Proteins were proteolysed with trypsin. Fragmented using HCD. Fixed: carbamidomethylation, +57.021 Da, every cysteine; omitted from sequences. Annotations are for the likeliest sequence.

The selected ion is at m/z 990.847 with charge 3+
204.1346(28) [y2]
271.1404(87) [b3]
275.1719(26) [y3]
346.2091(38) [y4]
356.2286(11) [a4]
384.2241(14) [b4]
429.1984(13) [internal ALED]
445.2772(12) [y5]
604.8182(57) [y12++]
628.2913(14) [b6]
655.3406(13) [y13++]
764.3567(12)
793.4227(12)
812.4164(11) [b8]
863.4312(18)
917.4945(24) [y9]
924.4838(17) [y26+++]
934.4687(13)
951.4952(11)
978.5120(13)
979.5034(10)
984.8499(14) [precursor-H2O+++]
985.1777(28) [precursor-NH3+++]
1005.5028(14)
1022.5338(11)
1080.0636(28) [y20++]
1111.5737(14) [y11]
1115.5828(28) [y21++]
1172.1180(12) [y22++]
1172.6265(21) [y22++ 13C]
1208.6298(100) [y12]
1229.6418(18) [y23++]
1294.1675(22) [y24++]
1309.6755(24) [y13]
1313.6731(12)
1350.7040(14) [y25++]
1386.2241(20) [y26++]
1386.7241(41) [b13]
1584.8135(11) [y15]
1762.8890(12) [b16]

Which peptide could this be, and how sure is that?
{"AQALEDLAGFKELFQTPGHTEELVAAGK": 0.99}